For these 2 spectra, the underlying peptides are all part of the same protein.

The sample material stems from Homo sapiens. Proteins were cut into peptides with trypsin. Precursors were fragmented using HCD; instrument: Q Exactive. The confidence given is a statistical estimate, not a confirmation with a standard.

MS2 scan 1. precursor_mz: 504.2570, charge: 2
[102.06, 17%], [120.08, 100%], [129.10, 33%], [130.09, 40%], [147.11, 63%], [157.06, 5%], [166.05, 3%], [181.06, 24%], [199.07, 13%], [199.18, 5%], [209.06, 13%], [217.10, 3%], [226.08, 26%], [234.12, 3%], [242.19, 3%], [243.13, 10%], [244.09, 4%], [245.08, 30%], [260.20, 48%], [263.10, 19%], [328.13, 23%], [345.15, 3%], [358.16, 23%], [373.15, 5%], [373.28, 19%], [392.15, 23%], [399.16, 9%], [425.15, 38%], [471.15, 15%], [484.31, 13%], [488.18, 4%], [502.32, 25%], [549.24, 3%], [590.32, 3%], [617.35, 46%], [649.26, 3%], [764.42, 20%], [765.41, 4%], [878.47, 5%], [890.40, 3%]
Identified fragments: {"102.06": "a1", "120.08": "imm F", "129.10": "y1-18", "130.09": "y1-17", "147.11": "y1", "226.08": "b2-18", "242.19": "y2-18", "243.13": "internal EL", "244.09": "b2", "245.08": "internal DE", "260.20": "y2", "263.10": "internal FD", "358.16": "internal DEL", "373.15": "b3-18", "373.28": "y3", "392.15": "internal FDE", "484.31": "y4-18", "488.18": "b4-18", "502.32": "y4", "617.35": "y5", "764.42": "y6", "878.47": "y7"}
Plausible peptides: {"ENFDELLK": "confident, 99%"}

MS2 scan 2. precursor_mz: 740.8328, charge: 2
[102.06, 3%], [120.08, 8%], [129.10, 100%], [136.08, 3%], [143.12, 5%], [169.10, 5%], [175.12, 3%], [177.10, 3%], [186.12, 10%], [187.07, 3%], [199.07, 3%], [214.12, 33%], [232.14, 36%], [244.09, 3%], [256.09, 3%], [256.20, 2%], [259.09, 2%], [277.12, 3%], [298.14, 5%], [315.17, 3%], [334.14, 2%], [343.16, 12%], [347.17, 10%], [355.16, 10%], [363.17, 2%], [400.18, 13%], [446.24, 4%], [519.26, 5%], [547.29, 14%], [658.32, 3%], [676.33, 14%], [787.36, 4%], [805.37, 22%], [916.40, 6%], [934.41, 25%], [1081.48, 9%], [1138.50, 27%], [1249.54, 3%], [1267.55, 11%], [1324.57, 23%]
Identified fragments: {"102.06": "imm E", "120.08": "imm F", "129.10": "a1", "175.12": "y1", "186.12": "a2", "187.07": "internal GE", "214.12": "b2", "232.14": "y2", "244.09": "internal GEG", "259.09": "internal EE", "277.12": "internal FE", "315.17": "a3", "334.14": "internal EGF", "343.16": "b3", "347.17": "y3", "400.18": "b4", "446.24": "y4", "547.29": "y5", "658.32": "y6-18", "676.33": "y6", "787.36": "y7-18", "805.37": "y7", "916.40": "y8-18", "934.41": "y8", "1081.48": "y9", "1138.50": "y10", "1267.55": "y11", "1324.57": "y12"}
Plausible peptides: {"(cam)-VGEGFEEETVDGR": "fairly confident, 90%"}

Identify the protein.
Cellular retinoic acid-binding protein 1 (CRABP1, P29762).

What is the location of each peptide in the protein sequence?
ENFDELLK (14-21), VGEGFEEETVDGR (68-80).

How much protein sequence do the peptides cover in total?
15% coverage, from 21 of 137 residues.